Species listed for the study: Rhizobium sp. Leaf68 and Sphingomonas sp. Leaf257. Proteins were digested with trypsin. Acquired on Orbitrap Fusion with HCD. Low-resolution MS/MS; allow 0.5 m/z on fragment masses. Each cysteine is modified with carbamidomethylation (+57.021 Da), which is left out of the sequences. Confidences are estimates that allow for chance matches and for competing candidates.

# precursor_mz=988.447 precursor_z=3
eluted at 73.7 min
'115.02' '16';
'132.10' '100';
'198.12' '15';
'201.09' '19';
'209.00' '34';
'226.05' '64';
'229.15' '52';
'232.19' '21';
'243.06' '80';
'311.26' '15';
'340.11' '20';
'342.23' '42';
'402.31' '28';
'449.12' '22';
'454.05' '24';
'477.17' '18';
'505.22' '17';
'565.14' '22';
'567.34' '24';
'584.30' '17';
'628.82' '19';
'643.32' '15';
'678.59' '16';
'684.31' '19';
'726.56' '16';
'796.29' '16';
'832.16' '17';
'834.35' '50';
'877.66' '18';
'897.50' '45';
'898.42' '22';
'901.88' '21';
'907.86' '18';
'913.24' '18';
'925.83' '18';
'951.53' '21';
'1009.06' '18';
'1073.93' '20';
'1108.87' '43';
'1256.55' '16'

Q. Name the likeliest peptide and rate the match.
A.
1) NQPMLYAEDFSPNTVAGACPTCHGIGR (firm, 99%)

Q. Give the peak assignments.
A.
mz,ion
232.19,y2
402.31,y4
897.50,y8
1256.55,y12
678.59,y13^2
834.35,y16^2
951.53,y18^2
1009.06,y19^2
1108.87,y21^2
907.86,y25^3
243.06,b2
340.11,b3
584.30,b5
226.05,b2-NH3
567.34,b5-NH3
628.82,y12^2 or y18-H2O^3
898.42,y8+i

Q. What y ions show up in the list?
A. y2, y4, y8, y12, y13, y16, y18, y19, y21 and y25.